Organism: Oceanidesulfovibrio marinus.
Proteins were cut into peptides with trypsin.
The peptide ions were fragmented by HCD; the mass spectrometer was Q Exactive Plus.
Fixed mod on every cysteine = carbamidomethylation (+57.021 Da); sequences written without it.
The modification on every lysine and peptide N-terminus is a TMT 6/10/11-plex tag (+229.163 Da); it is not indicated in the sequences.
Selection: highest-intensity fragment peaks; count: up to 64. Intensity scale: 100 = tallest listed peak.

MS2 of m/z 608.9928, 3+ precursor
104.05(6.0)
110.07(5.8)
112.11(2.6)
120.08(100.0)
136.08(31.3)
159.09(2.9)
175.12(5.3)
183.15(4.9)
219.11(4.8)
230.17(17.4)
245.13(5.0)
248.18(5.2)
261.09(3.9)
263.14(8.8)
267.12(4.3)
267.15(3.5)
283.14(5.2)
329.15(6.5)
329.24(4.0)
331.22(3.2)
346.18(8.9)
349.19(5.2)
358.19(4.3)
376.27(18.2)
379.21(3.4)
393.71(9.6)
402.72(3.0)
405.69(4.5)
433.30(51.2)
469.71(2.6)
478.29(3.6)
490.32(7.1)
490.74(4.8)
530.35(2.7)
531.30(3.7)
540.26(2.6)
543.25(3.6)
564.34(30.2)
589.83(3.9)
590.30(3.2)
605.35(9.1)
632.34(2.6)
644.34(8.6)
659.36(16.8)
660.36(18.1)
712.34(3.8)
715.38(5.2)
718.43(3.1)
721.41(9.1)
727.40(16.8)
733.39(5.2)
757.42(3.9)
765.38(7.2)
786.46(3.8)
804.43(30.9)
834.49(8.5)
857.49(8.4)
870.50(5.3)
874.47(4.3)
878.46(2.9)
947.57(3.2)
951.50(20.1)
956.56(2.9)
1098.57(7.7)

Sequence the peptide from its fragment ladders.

The precursor is at m/z 608.9928, its charge is 3+, and its neutral mass is 1823.957 Da.

We read the y series from the C-terminus, starting from water plus a proton (19.018):
y1 376.27: +357.25 = K(+229.16)
y2 433.30: +57.03 = G
y3 564.34: +131.04 = M
y4 727.40: +163.06 = Y
y5 874.47: +147.07 = F
Taking the last y ion from MH+ leaves 950.49 = a gap that this step does not resolve

b series | from N-terminus | start H+ (1.007):
b1 329.24: +328.23 = V with the terminal +229.16
b3 531.30: +202.06 = possibly A + M, or D + S
b4 632.34: +101.04 = T
b5 733.39: +101.05 = T
b6 804.43: +71.04 = A
b7 951.50: +147.07 = F
b8 1098.57: +147.07 = F

That gives V{202.06}TTAFFYMGK; these steps do not settle the rest.

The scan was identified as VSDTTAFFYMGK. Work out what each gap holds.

202.06 Da is SD, whose residues add up to 202.059.
Whole peptide: calculated 1823.953 Da, measured 1823.957.

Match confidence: 99%
Ion assignments: 104.05 M immonium, 120.08 F immonium, 136.08 Y immonium, 219.11 int AF, 230.17 intact tag, 329.24 b1, 376.27 y1, 433.30 y2, 531.30 b3, 564.34 y3, 632.34 b4, 715.38 b5-H2O, 727.40 y4, 733.39 b5, 804.43 b6, 874.47 y5, 951.50 b7, 1098.57 b8